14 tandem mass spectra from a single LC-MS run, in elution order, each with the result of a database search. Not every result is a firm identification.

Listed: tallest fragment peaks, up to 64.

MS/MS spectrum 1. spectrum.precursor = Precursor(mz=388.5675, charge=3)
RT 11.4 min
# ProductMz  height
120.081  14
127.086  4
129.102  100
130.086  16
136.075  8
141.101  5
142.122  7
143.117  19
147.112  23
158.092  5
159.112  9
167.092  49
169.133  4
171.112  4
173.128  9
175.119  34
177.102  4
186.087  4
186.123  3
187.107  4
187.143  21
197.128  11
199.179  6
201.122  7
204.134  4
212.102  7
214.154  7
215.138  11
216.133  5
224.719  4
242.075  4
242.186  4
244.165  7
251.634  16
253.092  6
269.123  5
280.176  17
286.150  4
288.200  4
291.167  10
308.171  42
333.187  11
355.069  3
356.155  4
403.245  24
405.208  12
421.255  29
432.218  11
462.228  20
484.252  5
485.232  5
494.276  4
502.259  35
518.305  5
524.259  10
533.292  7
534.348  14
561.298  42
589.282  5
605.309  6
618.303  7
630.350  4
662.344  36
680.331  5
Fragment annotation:
ion	m/z
y1-H2O	129.102
y1-NH3	130.086
y1	147.112
a1	167.092
y2-H2O	216.133
y5^2	251.634
internal-PNG	269.123
a2	280.176
y3	291.167
b2	308.171
internal-PNGS	356.155
b3-H2O	403.245
y4	405.208
b3	421.255
y5-H2O	484.252
y5-NH3	485.232
y5	502.259
y6	630.350
Match: H[+57.0215]LILKPNGSK
Match probability: 0.55
Not ruled out: [+57.0215]-HLILKPNGSK - 0.15
These differ only in where the modification sits.
Observed mass: 1162.681 Da

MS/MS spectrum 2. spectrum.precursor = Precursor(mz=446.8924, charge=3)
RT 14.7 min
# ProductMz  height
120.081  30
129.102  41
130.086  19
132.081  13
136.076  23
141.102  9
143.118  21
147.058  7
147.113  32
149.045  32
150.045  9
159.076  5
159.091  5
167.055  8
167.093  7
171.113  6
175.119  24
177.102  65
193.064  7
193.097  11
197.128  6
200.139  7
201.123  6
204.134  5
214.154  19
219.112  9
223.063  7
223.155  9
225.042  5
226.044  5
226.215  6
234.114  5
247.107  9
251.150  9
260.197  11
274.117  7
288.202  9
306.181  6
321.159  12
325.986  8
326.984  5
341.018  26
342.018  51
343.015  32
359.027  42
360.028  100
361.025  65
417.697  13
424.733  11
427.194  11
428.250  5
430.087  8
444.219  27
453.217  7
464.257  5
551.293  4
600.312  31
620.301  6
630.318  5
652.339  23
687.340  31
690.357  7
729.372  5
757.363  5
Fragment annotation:
ion	m/z
y1-H2O	129.102
y1-NH3	130.086
y1	147.113
a2	223.155
b2	251.150
y2	321.159
b7^2	417.697
b8^2	453.217
y5	620.301
y6	757.363
Match: HLLSMHDAIC[+71.0371]K
Match probability: 0.40
Observed mass: 1337.655 Da

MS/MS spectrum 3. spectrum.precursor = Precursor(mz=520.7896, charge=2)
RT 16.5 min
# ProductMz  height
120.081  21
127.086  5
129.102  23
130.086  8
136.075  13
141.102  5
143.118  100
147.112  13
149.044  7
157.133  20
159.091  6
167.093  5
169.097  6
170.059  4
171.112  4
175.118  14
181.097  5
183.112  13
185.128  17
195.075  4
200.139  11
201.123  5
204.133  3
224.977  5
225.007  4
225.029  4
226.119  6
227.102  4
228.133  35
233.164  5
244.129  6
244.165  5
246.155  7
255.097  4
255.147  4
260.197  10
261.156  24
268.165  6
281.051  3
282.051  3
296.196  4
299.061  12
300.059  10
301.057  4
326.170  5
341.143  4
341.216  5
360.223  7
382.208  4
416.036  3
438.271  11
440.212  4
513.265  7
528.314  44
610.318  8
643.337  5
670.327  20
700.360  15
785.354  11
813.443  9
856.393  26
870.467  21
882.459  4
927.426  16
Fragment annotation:
ion	m/z
y1-H2O	129.102
y1-NH3	130.086
internal-PA-CO	141.102
a1	143.118
y1	147.112
internal-PA	169.097
b1	171.112
a2	200.139
b2	228.133
y2-NH3	244.129
y2	261.156
internal-PAV	268.165
internal-GDPA	341.143
b3	341.216
y3	360.223
internal-PAVN	382.208
b5	513.265
y5	528.314
b6	610.318
y6	643.337
y7	700.360
y8	813.443
y9	870.467
Match: [+57.0215]-IGLGDPAVNK
Match probability: 0.90
Modifications: carbamidomethylation on the N-terminus
Mass error: -1.5 ppm
Intensity explained: 52%
Observed mass: 1039.565 Da

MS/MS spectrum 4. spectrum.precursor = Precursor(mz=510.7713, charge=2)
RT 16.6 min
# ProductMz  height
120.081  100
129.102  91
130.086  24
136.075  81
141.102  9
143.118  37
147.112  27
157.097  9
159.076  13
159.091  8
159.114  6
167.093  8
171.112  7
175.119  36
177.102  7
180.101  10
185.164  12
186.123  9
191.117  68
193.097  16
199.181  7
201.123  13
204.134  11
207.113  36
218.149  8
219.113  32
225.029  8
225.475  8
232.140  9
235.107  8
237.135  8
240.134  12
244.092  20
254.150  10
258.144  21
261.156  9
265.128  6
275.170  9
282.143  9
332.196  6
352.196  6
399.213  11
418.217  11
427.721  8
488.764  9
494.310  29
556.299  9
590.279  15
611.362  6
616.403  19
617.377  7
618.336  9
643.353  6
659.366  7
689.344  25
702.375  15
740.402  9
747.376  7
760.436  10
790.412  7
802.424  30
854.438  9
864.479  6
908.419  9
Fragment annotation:
ion	m/z
immonium F	120.081
y1-H2O	129.102
y1-NH3	130.086
y1	147.112
a2	191.117
b2	219.113
y2-NH3	258.144
y2	275.170
b3	332.196
y4	590.279
y5	689.344
y6	802.424
Match: AFLVEE[+57.0215]QK
Match probability: 0.35
Not ruled out: AFLVE[+57.0215]EQK - 0.35
These differ only in where the modification sits.
Observed mass: 1019.528 Da

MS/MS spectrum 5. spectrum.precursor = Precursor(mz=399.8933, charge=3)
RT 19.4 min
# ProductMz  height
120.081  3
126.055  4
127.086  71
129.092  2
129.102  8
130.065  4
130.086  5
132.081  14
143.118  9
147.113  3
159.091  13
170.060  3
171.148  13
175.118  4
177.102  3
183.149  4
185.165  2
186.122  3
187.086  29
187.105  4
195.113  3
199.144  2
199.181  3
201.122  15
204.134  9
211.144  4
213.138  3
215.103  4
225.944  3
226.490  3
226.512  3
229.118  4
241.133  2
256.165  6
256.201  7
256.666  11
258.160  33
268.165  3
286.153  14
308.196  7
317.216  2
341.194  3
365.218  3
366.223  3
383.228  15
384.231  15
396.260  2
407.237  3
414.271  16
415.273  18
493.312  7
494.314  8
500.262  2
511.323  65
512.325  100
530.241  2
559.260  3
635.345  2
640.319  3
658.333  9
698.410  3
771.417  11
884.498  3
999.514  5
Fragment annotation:
ion	m/z
y1-H2O	129.102
y1-NH3	130.086
y1	147.113
a2	171.148
b2	199.144
y8^2	500.262
y4	559.260
y5-H2O	640.319
y5	658.333
y6	771.417
y7	884.498
y8	999.514
Match: VVDLIVH[+57.0215]MSK
Match probability: 0.35
Not ruled out: VVDLIVHM[+57.0215]SK - 0.05
These differ only in where the modification sits.
Observed mass: 1196.658 Da

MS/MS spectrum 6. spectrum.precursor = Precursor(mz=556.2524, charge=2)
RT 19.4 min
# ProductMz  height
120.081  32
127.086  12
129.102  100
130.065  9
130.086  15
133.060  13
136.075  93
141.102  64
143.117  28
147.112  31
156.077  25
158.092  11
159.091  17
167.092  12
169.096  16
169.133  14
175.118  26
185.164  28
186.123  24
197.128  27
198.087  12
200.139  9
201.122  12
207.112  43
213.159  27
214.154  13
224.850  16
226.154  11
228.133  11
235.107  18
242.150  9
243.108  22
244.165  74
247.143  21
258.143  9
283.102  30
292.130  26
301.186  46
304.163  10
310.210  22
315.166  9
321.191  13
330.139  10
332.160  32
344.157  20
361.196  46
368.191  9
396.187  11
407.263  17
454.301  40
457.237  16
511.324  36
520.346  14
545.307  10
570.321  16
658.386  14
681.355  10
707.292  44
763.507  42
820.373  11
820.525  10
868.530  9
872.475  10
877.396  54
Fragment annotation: none made
Match: not identified
Observed mass: 1110.490 Da

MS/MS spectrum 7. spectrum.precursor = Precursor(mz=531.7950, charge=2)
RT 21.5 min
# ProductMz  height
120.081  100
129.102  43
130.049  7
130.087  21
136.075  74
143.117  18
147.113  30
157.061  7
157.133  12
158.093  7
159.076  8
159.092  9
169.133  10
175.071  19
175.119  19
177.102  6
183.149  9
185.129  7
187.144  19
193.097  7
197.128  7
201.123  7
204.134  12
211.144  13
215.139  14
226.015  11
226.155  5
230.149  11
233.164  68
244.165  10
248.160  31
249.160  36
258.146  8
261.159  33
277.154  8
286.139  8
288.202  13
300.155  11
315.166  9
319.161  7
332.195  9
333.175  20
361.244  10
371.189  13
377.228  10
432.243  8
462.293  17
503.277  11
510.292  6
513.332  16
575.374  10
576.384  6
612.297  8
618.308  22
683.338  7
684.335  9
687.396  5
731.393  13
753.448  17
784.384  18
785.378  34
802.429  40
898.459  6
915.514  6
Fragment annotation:
ion	m/z
immonium F	120.081
y1-H2O	129.102
y1-NH3	130.087
y1	147.113
a2	233.164
b2	261.159
internal-DAV	286.139
internal-AID	300.155
y2-H2O	315.166
b3	332.195
y2	333.175
internal-AIDA	371.189
y3	432.243
y4	503.277
y5	618.308
y6	731.393
y7	802.429
b8-H2O	898.459
y8	915.514
Match: FLAIDAVE[+57.0215]K
Match probability: 0.75
Observed mass: 1061.575 Da

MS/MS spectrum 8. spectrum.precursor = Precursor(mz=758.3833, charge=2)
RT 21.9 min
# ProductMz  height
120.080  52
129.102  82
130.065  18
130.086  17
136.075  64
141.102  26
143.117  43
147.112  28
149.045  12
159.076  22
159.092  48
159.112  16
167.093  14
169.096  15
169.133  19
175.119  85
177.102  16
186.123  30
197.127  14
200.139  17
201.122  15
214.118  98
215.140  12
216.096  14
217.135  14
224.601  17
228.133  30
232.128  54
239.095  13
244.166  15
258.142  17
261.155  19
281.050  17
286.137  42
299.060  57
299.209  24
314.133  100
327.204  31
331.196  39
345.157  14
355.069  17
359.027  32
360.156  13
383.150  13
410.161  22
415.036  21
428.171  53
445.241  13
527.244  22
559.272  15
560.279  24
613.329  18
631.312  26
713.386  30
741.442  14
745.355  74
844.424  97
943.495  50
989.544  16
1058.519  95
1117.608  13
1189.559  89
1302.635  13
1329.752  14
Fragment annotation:
ion	m/z
y1	175.119
a3	186.123
b3	214.118
a4	299.209
b4	327.204
internal-IMD	360.156
y4	560.279
y5	631.312
y6	745.355
y7	844.424
y8	943.495
y9	1058.519
y10	1189.559
y11	1302.635
Match: GGVIMDVVNAE[+57.0215]QAR
Match probability: 0.70
Observed mass: 1514.752 Da

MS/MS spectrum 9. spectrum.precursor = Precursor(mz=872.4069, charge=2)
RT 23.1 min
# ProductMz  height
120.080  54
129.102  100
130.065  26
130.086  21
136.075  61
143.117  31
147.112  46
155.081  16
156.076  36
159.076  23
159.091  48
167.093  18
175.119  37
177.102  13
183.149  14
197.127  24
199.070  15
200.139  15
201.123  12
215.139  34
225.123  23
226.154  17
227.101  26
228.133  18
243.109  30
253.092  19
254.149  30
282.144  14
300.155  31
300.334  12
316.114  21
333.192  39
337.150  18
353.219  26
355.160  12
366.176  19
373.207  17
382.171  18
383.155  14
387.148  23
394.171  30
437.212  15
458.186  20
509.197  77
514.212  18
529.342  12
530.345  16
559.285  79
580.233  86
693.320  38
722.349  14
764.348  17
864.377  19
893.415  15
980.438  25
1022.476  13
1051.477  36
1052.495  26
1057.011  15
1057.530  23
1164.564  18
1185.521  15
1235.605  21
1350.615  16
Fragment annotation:
ion	m/z
y1-H2O	129.102
y1-NH3	130.086
immonium Y	136.075
y1	147.112
internal-AS	159.076
immonium W	159.091
internal-PE	227.101
internal-HD	253.092
internal-DAI	300.155
y2	333.192
a3	366.176
b3	394.171
internal-LHDA	437.212
b4	509.197
y4	559.285
b5	580.233
b6	693.320
y5	722.349
b7	764.348
y7	893.415
y8	980.438
y9	1051.477
y10	1164.564
b11	1185.521
y11	1235.605
y12	1350.615
Match: [+27.9949]-DLHDAIASGNYPEWK
Match probability: 0.85
Modifications: formylation on the N-terminus
Mass error: +5.3 ppm
Intensity explained: 54%
Observed mass: 1742.799 Da

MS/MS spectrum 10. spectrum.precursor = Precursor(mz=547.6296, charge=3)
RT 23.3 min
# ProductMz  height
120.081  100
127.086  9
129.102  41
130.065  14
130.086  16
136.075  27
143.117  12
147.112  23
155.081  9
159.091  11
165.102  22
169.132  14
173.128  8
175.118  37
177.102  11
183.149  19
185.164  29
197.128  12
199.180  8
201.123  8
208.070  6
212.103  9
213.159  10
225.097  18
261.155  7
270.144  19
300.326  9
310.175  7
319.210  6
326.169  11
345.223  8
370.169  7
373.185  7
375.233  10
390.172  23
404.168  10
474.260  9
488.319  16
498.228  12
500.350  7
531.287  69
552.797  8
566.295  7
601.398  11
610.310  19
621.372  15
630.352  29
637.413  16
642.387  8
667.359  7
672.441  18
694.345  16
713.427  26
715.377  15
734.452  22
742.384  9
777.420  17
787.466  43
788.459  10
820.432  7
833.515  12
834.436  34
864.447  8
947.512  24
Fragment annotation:
ion	m/z
immonium F	120.081
a2	169.132
y1	175.118
b2	197.128
y3	345.223
internal-PNSA	370.169
y4	474.260
internal-PNSAQ	498.228
y5	531.287
b6	566.295
y6	630.352
b7	694.345
y7	777.420
y8	834.436
b9	864.447
y9	947.512
Match: PVPNSAQLGFVGEVAR
Match probability: 0.99
Modifications: none
Mass error: -0.8 ppm
Intensity explained: 37%
Observed mass: 1639.867 Da

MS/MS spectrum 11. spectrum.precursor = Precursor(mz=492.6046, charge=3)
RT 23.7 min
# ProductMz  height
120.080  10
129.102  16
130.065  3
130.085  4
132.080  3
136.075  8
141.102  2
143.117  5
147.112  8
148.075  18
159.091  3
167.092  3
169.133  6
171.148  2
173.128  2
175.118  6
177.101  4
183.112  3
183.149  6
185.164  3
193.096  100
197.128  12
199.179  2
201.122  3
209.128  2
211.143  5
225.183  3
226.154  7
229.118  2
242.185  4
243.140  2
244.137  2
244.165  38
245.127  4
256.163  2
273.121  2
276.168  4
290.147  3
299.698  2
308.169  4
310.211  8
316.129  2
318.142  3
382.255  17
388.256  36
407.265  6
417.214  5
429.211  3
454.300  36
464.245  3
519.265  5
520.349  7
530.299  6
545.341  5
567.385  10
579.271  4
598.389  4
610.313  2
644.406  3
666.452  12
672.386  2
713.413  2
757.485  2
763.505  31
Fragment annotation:
ion	m/z
immonium F	120.080
y1-H2O	129.102
y1-NH3	130.085
a1	143.117
y1	147.112
y2-NH3	201.122
y6^2	299.698
b2	308.169
y4	388.256
b5	519.265
y6	598.389
y7	713.413
Match: [+57.0215]-LHPGGPFDPLGLAK
Match probability: 0.25
Not ruled out: LH[+57.0215]PGGPFDPLGLAK - 0.10
These differ only in where the modification sits.
Observed mass: 1474.792 Da

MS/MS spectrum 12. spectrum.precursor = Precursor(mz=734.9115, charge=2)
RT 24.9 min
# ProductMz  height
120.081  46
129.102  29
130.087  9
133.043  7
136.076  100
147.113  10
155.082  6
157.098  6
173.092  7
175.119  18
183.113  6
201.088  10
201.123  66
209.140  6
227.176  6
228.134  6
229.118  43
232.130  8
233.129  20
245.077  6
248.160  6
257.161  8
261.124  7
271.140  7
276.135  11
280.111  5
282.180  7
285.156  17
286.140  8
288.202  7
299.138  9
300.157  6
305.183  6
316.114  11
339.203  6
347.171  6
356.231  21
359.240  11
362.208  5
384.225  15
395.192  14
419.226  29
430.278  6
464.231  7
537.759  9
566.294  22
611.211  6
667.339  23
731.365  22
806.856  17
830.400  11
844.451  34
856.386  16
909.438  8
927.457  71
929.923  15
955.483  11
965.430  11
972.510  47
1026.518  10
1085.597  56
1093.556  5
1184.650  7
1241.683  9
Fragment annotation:
ion	m/z
y1	175.119
b3	228.134
a4	257.161
b4	285.156
y2	288.202
a5	356.231
y3	359.240
b5	384.225
y4	430.278
y6	731.365
y7	844.451
y8-NH3	955.483
y8	972.510
y9	1085.597
b11-NH3	1093.556
y10	1184.650
y11	1241.683
Match: GGIGVIQID[+57.0215]EAALR
Match probability: 0.40
Not ruled out: GGIGVIQIDE[+57.0215]AALR - 0.35
These differ only in where the modification sits.
Observed mass: 1467.808 Da

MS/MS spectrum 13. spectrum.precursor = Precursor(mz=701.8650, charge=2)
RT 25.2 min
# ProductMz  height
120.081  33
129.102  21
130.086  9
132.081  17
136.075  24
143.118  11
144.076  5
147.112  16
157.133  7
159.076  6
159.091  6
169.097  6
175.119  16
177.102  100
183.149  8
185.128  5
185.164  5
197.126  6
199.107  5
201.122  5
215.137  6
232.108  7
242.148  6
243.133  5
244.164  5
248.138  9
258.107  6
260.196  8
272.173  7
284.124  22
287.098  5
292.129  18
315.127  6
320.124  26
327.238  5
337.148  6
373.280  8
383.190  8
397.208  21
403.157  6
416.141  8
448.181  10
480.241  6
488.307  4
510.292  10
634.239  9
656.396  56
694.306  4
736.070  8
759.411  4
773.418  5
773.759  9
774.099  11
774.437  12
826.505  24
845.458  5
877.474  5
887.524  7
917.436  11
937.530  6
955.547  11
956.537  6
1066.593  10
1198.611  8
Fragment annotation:
ion	m/z
immonium F	120.081
y1-H2O	129.102
y1-NH3	130.086
y1	147.112
internal-PA	169.097
a1	177.102
internal-QE	258.107
y2	260.196
internal-PAD	284.124
a2	292.129
internal-QEG	315.127
b2	320.124
y3	373.280
internal-EGLP	397.208
b3	448.181
y4	488.307
internal-PADLI	510.292
b5	634.239
y6	656.396
y8	826.505
y9-H2O	937.530
y9	955.547
Match: [+57.0215]-FDQEGLPADLIK
Match probability: 0.65
Not ruled out: FD[+57.0215]QEGLPADLIK - 0.10
These differ only in where the modification sits.
Observed mass: 1401.715 Da

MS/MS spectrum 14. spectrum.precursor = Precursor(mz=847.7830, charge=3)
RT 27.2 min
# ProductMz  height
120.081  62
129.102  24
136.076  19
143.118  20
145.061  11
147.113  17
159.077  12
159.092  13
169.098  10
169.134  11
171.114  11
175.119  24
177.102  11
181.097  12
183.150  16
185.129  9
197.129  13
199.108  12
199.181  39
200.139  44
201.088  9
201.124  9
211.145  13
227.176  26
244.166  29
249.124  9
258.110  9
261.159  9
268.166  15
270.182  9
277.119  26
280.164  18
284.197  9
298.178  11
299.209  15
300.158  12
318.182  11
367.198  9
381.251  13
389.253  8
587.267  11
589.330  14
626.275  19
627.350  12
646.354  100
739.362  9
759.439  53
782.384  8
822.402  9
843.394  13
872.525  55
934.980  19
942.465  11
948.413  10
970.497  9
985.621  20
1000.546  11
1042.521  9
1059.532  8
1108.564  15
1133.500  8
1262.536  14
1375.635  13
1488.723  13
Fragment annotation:
ion	m/z
immonium F	120.081
y1-H2O	129.102
y1	147.113
a2	199.181
b2	227.176
internal-VAP	268.166
internal-LGL	284.197
internal-EVA	300.158
internal-VAPL	381.251
y18^2	934.980
y9	948.413
y19^2	970.497
y11	1133.500
y12	1262.536
y13	1375.635
y14	1488.723
Match: LLFEVAPLGLLIENAGGFSSDGH[+57.0215]K
Match probability: 0.25
Not ruled out: LLFEVAPLGLLIENAGGFSSD[+57.0215]GHK - 0.10
These differ only in where the modification sits.
Observed mass: 2540.327 Da

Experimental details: Sample organism: Arabidopsis thaliana. Conditions of this sample: material: anthers; time: flower stage 12-15; extract: immunoprecipitate. The protein sample was treated with trypsin for digestion. The spectra come from LTQ, and fragmentation was by HCD.